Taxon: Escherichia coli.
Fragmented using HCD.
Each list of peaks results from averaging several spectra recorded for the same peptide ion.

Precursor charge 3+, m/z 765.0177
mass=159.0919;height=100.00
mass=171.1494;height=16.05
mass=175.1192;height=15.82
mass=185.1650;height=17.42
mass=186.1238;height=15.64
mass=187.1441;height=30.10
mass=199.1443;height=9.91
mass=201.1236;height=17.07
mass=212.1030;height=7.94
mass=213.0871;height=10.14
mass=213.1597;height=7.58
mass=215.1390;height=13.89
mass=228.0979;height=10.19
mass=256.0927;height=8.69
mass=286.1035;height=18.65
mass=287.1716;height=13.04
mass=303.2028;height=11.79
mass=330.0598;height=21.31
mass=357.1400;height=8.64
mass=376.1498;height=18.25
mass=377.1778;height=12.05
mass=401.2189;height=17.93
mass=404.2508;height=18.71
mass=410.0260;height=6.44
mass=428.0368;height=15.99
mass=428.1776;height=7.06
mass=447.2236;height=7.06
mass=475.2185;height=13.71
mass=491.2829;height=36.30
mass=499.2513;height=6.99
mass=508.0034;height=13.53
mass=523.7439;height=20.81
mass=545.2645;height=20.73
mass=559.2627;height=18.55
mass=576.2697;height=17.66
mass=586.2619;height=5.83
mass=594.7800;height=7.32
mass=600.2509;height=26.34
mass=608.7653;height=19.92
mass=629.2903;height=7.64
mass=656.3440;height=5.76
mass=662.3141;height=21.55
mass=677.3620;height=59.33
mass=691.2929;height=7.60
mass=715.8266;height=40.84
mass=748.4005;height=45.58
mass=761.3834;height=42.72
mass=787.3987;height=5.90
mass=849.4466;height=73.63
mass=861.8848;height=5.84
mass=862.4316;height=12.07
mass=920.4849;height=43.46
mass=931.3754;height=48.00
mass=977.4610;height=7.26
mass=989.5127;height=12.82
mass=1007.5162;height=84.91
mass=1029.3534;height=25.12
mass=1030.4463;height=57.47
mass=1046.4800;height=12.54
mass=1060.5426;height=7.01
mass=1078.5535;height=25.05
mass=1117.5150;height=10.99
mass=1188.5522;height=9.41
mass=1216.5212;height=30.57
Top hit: TGKPDYVTDS[Phospho]AASATAWSTGVK, probability 95%
Elemental formula: C96H150N25O38P | Theoretical neutral mass: 2292.0311 Da | Explained intensity: 59% | Bond coverage: 15 of 21 | Protein: Alkaline phosphatase (phoA, P00634) | Location: 115-136 | Taxon: Escherichia coli
Annotation:
mz,ion
159.09,immonium W
186.12,int GK
201.12,int VT
213.09,int PD
287.17,b(3)
303.20,y(3)
376.15,int PDY
404.25,y(4)
475.22,int PDYV
491.28,y(5)
499.25,b(5)
523.74,b(10)-H3PO4 2+
559.26,b(11)-H3PO4 2+
576.27,int PDYVT
594.78,b(12)-H3PO4 2+
662.31,b(6)
677.36,y(6)
691.29,int PDYVTD
748.40,y(7)
761.38,b(7)
849.45,y(8)
862.43,b(8)
920.48,y(9)
977.46,b(9)
989.51,y(10)-H2O
1007.52,y(10)
1046.48,b(10)-H3PO4
1060.54,y(11)-H2O
1078.55,y(11)
1117.52,b(11)-H3PO4
1188.55,b(12)-H3PO4